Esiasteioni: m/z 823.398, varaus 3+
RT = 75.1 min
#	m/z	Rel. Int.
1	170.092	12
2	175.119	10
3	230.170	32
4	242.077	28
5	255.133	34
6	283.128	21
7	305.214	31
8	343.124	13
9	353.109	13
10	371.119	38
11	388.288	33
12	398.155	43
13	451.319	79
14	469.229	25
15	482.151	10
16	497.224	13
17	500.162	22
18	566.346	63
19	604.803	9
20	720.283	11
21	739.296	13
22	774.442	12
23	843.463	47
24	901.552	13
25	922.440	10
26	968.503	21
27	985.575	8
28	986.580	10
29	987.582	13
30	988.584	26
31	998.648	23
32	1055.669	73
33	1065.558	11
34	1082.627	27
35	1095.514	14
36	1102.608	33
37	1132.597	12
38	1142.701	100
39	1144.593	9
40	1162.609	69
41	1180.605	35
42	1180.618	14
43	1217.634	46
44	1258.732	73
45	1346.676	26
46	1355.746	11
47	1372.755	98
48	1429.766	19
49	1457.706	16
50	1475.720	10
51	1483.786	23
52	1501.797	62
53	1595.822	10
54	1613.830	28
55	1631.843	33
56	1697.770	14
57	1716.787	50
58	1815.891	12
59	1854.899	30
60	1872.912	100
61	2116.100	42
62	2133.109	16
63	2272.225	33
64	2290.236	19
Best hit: (+304.21)-TPRDS(+79.97)PGIPPS(+79.97)AGAHQLFR
Reliability: probable, 90%
Modifications: a TMTpro tag on the N-terminus, phosphorylation on S5 and phosphorylation on S11; Molecular formula: C96[13C]7H165N29[15N]2O35P2; Monoisotopic mass: 2467.1735 Da; Intensity explained: 13%; Backbone bonds with an ion: 5 of 18; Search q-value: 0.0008; Protein match: Ribosomal protein S6 kinase alpha-1 (Rps6ka1, P18653); Species: Mus musculus; Observed mass: 2467.172 Da
Ion assignments: 175.119: y1, 305.214: whole tag, 604.803: b8++, 774.442: b4, 843.463: b5-H3PO4, 968.503: y9-H3PO4, 1065.558: y10-H3PO4, 1095.514: b7, 1162.609: y11-H3PO4, 1429.766: y14-H3PO4, 1697.770: b13

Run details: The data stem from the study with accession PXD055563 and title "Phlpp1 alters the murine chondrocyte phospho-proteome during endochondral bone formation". This sample is of Mus musculus origin. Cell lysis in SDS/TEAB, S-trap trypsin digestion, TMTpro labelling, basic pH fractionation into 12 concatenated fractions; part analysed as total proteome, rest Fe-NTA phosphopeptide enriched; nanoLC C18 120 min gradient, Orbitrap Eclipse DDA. Sample details: material: chondrocytes; extract: phosphopeptide enriched (Fe-NTA); fraction: 04. The sample was digested using trypsin.